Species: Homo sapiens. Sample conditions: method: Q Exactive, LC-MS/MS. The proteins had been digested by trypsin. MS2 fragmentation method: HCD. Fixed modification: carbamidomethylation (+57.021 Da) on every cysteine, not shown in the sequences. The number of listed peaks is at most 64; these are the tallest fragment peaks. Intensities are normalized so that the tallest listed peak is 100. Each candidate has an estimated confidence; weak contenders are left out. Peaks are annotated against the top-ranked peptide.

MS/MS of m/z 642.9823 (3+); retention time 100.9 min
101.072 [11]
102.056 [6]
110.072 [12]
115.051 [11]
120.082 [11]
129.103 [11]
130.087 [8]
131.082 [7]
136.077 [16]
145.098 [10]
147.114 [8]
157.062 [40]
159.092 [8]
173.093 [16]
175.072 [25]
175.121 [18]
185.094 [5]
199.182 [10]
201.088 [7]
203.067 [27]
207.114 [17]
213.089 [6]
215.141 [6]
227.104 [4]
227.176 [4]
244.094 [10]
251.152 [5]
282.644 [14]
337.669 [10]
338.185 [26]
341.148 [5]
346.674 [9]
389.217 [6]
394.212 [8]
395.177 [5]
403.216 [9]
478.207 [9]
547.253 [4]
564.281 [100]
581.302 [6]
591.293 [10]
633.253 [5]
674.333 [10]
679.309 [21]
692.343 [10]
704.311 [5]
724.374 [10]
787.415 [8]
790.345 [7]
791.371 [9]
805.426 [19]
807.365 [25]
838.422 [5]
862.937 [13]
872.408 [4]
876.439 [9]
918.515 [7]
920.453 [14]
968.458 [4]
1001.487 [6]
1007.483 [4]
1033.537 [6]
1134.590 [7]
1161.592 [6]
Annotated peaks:
101.072 → imm. Q
102.056 → imm. E
110.072 → imm. H
136.077 → imm. Y
175.072 → a2
175.121 → y1
185.094 → int. DP-CO
199.182 → int. II-CO
203.067 → b2
213.089 → int. DP
215.141 → int. LT
227.104 → int. PE
227.176 → int. II
244.094 → int. N[Deamidated]Q
251.152 → int. HL
282.644 → y4²⁺
338.185 → y2
341.148 → int. PN[Deamidated]Q
478.207 → int. PN[Deamidated]QH
547.253 → y4-NH3
564.281 → y4
591.293 → int. PN[Deamidated]QHL
679.309 → y5
692.343 → int. PN[Deamidated]QHLT
790.345 → y6-NH3
807.365 → y6
862.937 → y14²⁺
920.453 → y7
1007.483 → b9
1033.537 → y8
1134.590 → y9
Best candidate: SDPN[Deamidated]QHLTIIQDPEYR (confidence 70%); or SDPNQ[Deamidated]HLTIIQDPEYR (confidence 30%)
Positional isomers that this scan does not fully resolve.
Protein match: Glycogen debranching enzyme (AGL, P35573) | Position in protein: 327-342 | Organism: Homo sapiens